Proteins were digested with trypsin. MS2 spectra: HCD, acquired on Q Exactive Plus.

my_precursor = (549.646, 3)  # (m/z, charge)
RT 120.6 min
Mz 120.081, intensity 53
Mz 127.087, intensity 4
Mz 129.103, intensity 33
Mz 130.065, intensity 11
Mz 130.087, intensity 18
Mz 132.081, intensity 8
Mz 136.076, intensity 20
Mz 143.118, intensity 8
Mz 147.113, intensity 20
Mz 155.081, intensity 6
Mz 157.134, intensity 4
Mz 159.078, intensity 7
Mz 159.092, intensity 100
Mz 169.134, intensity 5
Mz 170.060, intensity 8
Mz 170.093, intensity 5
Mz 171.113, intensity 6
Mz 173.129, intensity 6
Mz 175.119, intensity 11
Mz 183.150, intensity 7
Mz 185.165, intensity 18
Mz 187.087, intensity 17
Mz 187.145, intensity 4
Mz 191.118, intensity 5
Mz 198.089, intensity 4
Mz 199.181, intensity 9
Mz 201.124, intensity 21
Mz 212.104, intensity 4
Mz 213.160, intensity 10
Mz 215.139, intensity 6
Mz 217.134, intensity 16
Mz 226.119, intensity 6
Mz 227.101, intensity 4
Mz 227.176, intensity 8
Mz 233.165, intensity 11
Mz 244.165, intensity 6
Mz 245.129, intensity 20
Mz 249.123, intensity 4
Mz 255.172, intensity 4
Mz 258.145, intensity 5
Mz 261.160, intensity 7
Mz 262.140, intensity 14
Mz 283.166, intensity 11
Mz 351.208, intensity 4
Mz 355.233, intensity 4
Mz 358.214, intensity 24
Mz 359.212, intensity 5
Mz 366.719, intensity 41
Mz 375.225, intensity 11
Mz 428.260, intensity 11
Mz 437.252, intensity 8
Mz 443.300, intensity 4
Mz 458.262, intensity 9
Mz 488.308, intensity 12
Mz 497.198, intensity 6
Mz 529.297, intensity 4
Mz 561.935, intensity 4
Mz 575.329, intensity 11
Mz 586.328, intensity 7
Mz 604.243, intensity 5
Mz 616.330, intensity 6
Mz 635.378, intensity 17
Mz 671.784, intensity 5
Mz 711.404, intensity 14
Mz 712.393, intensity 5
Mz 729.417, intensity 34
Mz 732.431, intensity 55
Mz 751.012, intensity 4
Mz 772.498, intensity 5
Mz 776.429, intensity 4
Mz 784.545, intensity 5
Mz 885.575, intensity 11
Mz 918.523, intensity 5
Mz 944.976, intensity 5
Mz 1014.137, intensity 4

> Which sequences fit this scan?
TGIKESLWPFLIDK
ID confidence: very high, 99%

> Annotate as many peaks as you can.
120.081 immonium F, 129.103 y1-H2O, 130.087 y1-NH3, 143.118 internal GI-CO, 147.113 y1, 159.078 b2, 159.092 immonium W, 171.113 internal GI, 173.129 internal SL-CO, 199.181 internal LI-CO, 201.124 internal SL, 217.134 internal PF-CO, 227.176 internal LI, 233.165 internal FL-CO, 244.165 a3, 245.129 internal PF, 258.145 internal KE, 261.160 internal FL, 262.140 y2, 358.214 internal PFL, 366.719 y6++, 375.225 y3, 458.262 internal IKES, 488.308 y4, 529.297 b5, 586.328 internal PFLID, 616.330 b6, 635.378 y5, 711.404 b7-H2O, 712.393 b7-NH3, 729.417 b7, 732.431 y6

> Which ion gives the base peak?
m/z 159.092 is identified as immonium W, representing the immonium ion of tryptophan.

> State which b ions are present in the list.
b2, b5, b6 and b7.